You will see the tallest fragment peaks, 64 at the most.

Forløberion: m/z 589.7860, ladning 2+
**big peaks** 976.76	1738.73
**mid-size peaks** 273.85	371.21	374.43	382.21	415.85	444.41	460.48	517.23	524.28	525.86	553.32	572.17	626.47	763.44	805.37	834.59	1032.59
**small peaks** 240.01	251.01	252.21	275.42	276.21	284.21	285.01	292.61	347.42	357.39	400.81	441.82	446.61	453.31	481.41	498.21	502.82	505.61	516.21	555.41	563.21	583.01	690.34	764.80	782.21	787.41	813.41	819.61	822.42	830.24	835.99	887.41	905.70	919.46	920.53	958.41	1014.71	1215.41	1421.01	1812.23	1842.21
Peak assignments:
m/z 374.43: y3 +NIK
m/z 626.47: y5 +HD
m/z 763.44: y6 +H
m/z 382.21: y6^2
m/z 834.59: y7 +A
m/z 905.70: y8 +A
m/z 453.31: y8^2
m/z 976.76: y9 +A
m/z 524.28: y10^2 +A
m/z 553.32: b6
m/z 690.34: b7 +H
m/z 805.37: b8 +D
m/z 919.46: b9 +N
m/z 1032.59: b10 +I
m/z 517.23: b10^2
m/z 357.39: y3-NH3
m/z 887.41: y8-H2O
m/z 444.41: y8-H2O^2
m/z 787.41: b8-H2O
Potential peptides:
#1 MAAAAHHDNIK 99%
Mods: none
Molecular formula: C49H79N17O15S
Error: -7.4 ppm
Matched intensity: 38%
Bonds covered: 10 of 10
Taxon: Desulfonema limicola
Neutral mass: 1177.557 Da
Residues the ladder does not order: none

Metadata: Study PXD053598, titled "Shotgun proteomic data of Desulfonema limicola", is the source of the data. Organism(s): Desulfonema limicola str. Jadebusen. Cell pellets lysed in urea/thiourea buffer, reduced, alkylated, trypsin in-solution digest; 1 µg peptides on nanoRSLC trap plus 25 cm C18 column, 240-min gradient, captive spray ESI positive, amaZon speed ETD ion trap, top-20 MS/MS. Conditions of this sample: strain: Jadebusen; material: cells; extract: whole-cell urea/thiourea lysate, tryptic in-solution digest (shotgun). Proteins were proteolysed with trypsin. The instrument in this experiment was Bruker Daltonics amaZon series. Low-resolution MS/MS; allow 0.5 m/z on fragment masses.